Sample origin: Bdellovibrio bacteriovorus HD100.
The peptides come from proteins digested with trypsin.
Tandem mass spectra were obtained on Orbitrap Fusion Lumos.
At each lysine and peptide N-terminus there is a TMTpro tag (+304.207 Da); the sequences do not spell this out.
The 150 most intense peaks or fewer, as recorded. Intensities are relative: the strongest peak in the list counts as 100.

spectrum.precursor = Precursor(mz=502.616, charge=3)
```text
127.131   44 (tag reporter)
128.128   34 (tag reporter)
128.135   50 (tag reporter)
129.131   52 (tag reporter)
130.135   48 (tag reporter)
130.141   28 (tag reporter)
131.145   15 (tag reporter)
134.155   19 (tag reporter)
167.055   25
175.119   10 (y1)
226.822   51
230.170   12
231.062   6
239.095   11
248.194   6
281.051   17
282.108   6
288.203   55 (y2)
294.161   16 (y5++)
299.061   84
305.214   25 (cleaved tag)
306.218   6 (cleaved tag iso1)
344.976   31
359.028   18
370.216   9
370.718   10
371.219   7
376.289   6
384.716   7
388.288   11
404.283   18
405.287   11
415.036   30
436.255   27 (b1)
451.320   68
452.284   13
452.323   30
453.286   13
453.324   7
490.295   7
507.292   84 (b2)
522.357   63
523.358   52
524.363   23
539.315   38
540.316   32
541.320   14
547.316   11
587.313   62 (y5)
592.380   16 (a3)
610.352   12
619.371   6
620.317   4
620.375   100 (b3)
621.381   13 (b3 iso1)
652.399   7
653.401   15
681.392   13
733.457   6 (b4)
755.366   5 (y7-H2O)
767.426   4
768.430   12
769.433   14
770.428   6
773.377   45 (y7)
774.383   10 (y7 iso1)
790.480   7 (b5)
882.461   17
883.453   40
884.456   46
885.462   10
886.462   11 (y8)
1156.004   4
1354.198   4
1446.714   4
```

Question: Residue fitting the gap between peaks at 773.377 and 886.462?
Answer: They sit 113.085 apart, and that matches leucine or isoleucine (L/I) (residue mass 113.084).

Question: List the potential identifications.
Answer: MALIGEPSDLR
ID confidence: confident
Runners-up: none close

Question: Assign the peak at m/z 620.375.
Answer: The peak at m/z 620.375 comes from b3, that is, the first 3 residues (MAL), charge 1+.

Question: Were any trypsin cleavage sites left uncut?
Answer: No.

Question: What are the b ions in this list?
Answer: b1, b2, b3, b4 and b5.